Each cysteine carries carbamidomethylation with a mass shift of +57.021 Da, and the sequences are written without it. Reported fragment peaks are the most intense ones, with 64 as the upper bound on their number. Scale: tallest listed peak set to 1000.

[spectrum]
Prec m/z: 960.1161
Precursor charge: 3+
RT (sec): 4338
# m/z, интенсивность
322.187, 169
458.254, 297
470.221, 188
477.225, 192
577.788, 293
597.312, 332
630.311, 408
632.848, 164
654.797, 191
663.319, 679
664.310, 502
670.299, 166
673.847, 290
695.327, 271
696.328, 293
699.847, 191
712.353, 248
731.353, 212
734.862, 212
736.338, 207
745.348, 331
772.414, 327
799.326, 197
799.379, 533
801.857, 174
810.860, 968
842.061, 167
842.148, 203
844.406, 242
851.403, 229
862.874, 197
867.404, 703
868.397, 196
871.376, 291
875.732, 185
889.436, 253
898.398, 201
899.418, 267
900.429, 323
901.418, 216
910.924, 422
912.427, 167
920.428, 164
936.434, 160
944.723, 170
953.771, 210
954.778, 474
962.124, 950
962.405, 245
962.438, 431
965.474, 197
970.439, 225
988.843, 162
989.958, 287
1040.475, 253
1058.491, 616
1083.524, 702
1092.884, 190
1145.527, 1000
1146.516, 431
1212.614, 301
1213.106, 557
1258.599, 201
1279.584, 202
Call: NSVCHTATVIAN(+0.98)GYMLSGTTSDQFFR
Confidence: 65%
Measured neutral mass: 2877.326 Da
What each peak is:
1145.527,y10
810.860,b15²⁺
867.404,b16²⁺
1083.524,b10
1058.491,y9
799.379,y6
910.924,b17²⁺
597.312,y4
745.348,b14²⁺
900.429,y7
577.788,b11²⁺
871.376,b8
989.958,b19²⁺
695.327,y12²⁺
1040.475,b20²⁺
712.353,y5
970.439,b9
736.338,b14-H2O²⁺
898.398,y16²⁺
1258.599,y11
862.874,y15²⁺
654.797,b13-H2O²⁺
801.857,b15-H2O²⁺
322.187,y2

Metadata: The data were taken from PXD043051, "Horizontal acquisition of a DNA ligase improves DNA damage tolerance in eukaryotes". Sample origin: Adineta vaga. Proteolysis: trypsin. Acquired on timsTOF Pro.